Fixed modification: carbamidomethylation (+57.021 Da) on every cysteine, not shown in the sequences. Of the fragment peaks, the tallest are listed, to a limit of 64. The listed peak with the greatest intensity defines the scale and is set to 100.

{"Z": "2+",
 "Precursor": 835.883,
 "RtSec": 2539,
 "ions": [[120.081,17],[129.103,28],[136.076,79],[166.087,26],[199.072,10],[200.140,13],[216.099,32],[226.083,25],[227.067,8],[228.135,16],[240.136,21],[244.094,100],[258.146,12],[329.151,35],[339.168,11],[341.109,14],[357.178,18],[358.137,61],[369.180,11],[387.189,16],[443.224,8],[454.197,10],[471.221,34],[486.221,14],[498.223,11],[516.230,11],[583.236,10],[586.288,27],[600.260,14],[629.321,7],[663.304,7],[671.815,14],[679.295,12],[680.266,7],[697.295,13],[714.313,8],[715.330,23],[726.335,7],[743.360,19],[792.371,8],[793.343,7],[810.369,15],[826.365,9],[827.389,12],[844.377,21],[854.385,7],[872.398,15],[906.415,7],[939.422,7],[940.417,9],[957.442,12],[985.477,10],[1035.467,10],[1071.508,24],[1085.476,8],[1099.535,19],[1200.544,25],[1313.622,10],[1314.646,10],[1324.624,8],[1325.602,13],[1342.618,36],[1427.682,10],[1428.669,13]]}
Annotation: [(166.087, "y1 +F"), (329.151, "y2 +Y"), (586.288, "y4 +KE"), (715.330, "y5 +E"), (844.377, "y6 +E"), (1071.508, "y8 +NL"), (1200.544, "y9 +E"), (1313.622, "y10 +L"), (1427.682, "y11 +N"), (244.094, "b2 +NE"), (358.137, "b3 +N"), (471.221, "b4 +L"), (600.260, "b5 +E"), (714.313, "b6 +N"), (827.389, "b7 +L"), (1085.476, "b9 +EE"), (1342.618, "b11 +KE"), (671.815, "b11 2+"), (826.365, "y6-H2O"), (226.083, "b2-H2O"), (227.067, "b2-NH3"), (341.109, "b3-NH3"), (454.197, "b4-NH3"), (583.236, "b5-NH3"), (810.369, "b7-NH3"), (939.422, "b8-NH3"), (1324.624, "b11-H2O"), (1325.602, "b11-NH3"), (663.304, "b11-NH3 2+"), (216.099, "a2"), (443.224, "a4"), (200.140, "int. NL-CO"), (228.135, "int. NL"), (240.136, "int. EK-H2O"), (258.146, "int. EK"), (339.168, "int. ENL-H2O"), (357.178, "int. ENL"), (369.180, "int. EEK-H2O"), (387.189, "int. EEK"), (486.221, "int. ENLE"), (516.230, "int. EEKE"), (120.081, "immonium F"), (136.076, "immonium Y")]
Best candidate: NENLENLEEKEYF
Certainty: 0.99
Molecular formula: C73H107N17O28 | Calculated monoisotopic mass: 1669.7471 Da | Intensity explained: 79% | Cleavages seen: 10 of 12 | From protein: Glycoprotein integral membrane protein 1 (GINM1, Q9NU53) | Residues whose order the peaks leave open: N1-E2, K10-E11

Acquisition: Sample origin: Homo sapiens. Peptide fragmentation: HCD.